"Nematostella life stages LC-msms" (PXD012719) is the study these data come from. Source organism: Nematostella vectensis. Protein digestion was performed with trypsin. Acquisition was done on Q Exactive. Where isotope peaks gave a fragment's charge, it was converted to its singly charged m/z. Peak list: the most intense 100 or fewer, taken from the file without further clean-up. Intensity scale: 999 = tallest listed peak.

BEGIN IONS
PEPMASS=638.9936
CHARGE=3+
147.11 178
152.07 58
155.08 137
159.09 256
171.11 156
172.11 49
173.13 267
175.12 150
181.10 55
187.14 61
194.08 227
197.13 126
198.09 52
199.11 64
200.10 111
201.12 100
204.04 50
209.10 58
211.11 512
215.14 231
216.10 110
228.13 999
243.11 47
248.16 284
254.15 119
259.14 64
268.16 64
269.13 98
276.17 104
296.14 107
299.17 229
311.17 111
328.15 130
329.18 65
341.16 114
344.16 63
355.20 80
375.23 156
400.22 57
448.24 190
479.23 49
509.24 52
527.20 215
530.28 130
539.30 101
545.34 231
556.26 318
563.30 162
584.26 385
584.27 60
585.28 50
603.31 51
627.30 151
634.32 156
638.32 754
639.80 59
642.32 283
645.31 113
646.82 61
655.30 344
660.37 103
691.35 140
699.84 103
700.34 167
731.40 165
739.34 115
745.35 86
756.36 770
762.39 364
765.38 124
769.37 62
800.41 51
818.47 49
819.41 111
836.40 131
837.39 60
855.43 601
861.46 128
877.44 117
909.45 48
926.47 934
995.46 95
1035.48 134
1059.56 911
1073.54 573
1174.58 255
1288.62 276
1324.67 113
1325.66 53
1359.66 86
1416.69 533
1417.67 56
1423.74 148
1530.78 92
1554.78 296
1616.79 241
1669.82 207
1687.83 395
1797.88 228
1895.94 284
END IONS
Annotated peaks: 147.11 [y1]; 248.16 [y2]; 448.24 [y4]; 642.32 [y6]; 756.36 [y7]; 855.43 [y8]; 926.47 [y9]; 1073.54 [y10]; 1174.58 [y11]; 1288.62 [y12]; 1359.66 [y13]; 1416.69 [y14]; 765.38 [y15^2]; 1616.79 [y16]; 1687.83 [y17]; 228.13 [b2]; 299.17 [b3]; 739.34 [y7-17]; 699.84 [y14-18^2]; 700.34 [y14-17^2]; 1669.82 [y17-18]; 1797.88 [y18-18]; 211.11 [b2-17]; 171.11 [internal-LG]; 172.11 [internal-QA-28]; 173.13 [internal-SL-28]; 198.09 [internal-NT-18]; 200.10 [internal-QA]; 201.12 [internal-SL]; 209.10 [internal-HA]; 216.10 [internal-NT]; 243.11 [internal-GAN]; 329.18 [internal-ASLG]; 344.16 [internal-GANT]; 400.22 [internal-QASL]
Top candidate: VQASLGANTFAVNGHAETK - 99%
Modifications: none | Precursor error: -0.3 ppm | Backbone bonds with an ion: 15 of 18 | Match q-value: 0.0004 | Species: Nematostella vectensis